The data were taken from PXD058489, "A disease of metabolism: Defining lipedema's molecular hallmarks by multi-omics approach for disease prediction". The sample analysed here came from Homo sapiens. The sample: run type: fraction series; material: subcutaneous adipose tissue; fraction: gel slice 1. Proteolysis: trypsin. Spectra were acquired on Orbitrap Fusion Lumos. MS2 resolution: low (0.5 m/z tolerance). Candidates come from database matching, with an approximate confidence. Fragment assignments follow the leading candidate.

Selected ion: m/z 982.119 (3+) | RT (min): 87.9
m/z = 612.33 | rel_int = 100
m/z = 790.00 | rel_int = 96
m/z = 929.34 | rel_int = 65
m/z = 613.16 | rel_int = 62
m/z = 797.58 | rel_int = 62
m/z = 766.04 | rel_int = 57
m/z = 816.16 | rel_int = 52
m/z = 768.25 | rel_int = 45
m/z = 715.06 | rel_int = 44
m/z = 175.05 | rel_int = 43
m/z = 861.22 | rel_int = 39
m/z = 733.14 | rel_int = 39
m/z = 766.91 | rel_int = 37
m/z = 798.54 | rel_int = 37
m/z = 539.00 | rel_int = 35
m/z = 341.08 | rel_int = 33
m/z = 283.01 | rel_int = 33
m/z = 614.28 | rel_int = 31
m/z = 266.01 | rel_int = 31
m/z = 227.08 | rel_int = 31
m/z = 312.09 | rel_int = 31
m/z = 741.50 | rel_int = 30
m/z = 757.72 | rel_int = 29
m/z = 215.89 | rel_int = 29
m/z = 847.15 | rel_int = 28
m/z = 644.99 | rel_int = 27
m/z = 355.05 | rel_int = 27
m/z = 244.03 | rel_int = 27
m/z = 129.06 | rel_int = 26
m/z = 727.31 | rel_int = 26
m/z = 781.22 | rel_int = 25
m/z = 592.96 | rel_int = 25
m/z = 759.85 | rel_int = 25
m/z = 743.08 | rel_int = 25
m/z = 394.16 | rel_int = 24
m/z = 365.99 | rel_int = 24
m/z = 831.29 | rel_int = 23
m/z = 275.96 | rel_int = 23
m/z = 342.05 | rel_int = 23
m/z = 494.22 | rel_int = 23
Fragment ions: y1 +R 175.05, y2 +H 312.09, y6 715.06, y7 +T 816.16, y8 +I 929.34, y14^2 790.00, b3 +SGA 215.89, b9 847.15
First choice: SGASGPENFQVGSM(ox)PPAQQQITSGQMHR as its M+1 isotope
Certainty: toss-up
Alternative assignments: SGASGPEN(deam)FQVGSM(ox)PPAQQQITSGQMHR - long shot; SGASGPENFQ(deam)VGSM(ox)PPAQQQITSGQMHR - long shot
From protein: Talin-1 (TLN1, Q9Y490)
Species: Homo sapiens
Neutral mass: 2943.335 Da (M+1 peak)